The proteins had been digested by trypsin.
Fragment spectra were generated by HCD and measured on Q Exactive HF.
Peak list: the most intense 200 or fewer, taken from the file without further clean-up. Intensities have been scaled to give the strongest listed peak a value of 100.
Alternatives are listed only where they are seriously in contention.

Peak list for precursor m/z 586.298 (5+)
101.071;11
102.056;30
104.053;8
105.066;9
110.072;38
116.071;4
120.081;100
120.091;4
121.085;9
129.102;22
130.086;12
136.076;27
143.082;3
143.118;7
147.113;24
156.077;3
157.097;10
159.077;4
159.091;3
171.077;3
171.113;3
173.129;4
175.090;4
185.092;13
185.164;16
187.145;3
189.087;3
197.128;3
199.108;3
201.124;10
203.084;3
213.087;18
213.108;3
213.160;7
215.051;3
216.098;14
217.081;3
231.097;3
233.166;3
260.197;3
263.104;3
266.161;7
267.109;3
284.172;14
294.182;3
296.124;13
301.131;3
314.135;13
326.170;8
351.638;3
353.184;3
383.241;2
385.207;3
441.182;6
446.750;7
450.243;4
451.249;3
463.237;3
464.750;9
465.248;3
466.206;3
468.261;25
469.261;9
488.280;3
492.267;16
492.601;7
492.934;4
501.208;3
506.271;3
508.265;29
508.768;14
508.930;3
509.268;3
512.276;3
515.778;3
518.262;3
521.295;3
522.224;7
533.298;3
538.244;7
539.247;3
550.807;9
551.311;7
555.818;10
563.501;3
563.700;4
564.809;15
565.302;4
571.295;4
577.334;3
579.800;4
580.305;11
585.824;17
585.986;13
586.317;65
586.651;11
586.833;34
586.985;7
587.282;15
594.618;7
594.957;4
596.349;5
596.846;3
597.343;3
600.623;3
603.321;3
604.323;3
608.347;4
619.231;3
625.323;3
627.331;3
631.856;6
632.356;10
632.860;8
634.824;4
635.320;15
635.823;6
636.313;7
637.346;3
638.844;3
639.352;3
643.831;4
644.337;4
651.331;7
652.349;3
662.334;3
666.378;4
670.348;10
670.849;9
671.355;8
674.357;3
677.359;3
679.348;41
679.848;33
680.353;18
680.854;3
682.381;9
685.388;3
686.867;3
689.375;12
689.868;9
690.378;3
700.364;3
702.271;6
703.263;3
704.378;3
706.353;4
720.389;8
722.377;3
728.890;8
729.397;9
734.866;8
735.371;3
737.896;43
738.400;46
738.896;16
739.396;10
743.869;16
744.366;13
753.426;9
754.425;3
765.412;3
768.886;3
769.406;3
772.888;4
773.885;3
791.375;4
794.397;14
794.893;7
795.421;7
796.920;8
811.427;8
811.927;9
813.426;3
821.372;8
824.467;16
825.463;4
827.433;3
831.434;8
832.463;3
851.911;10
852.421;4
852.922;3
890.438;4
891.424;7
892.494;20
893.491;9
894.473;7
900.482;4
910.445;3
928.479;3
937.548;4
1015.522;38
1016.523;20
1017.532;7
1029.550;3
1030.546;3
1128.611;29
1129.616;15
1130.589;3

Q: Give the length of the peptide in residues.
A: Residue count: 26.

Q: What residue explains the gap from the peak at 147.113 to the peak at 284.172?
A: The interval measures 137.059 and matches histidine (H), residue mass 137.059.

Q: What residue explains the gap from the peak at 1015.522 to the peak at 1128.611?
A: The spacing of 113.089 matches leucine or isoleucine (L/I), whose residue mass is 113.084.

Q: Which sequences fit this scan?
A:
1. SPEVLRAFDLPDTEAQEHPEVVPSHK (very strong, 99%)

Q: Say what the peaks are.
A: imm. F = 120.081 | y12²⁺ = 679.348 | imm. H = 110.072 | b9 = 1015.522 | y12²⁺ 13C = 679.848 | imm. E = 102.056 | b10 = 1128.611 | b9²⁺ = 508.265 | y4 = 468.261 | y1 = 147.113 | y1-H2O = 129.102 | y8 = 892.494 | b9 13C = 1016.523 | y12²⁺ 13C2 = 680.353 | internal PD = 213.087 | y13²⁺ = 743.869 | internal VL-CO = 185.164 | b10²⁺ = 564.809 | b10 13C = 1129.616 | y11-NH3²⁺ = 635.320 | y14²⁺ = 794.397 | y2 = 284.172 | b9²⁺ 13C = 508.768 | y13²⁺ 13C = 744.366 | b2 = 185.092 | b3-H2O = 296.124 | b3 = 314.135 | y1-NH3 = 130.086 | imm. Q = 101.071 | y15²⁺ = 851.911 | a2 = 157.097 | y12-H2O²⁺ = 670.348 | y8 13C = 893.491 | b7 = 753.426 | y12-H2O²⁺ 13C = 670.849 | imm. F 13C = 121.085 | b6 = 682.381 | y4 13C = 469.261 | internal PEV = 326.170 | y12-H2O²⁺ 13C2 = 671.355 | y13-H2O²⁺ = 734.866 | b9 13C2 = 1017.532 | y14²⁺ 13C = 794.893 | internal VL = 213.160 | y16-H2O²⁺ = 891.424 | y2-H2O = 266.161 | y8²⁺ = 446.750 | y11-NH3²⁺ 13C = 635.823 | y11²⁺ = 643.831 | y10-NH3²⁺ = 571.295 | y4-H2O = 450.243 | y10²⁺ = 579.800 | y11²⁺ 13C = 644.337 | y11-H2O²⁺ = 634.824 | b8 = 900.482 | b9²⁺ 13C2 = 509.268 | y12²⁺ 13C3 = 680.854 | internal AQEH = 466.206 | internal FD = 263.104 | internal EH = 267.109 | internal TE = 231.097 | y9 13C = 1030.546 | internal DT = 217.081 | internal VP = 197.128 | y9 = 1029.550 | y16³⁺ = 600.623 | y13-H2O²⁺ 13C = 735.371 | internal DT-CO = 189.087 | y9-H2O²⁺ = 506.271 | b12-NH3²⁺ = 662.334 | b7 13C = 754.425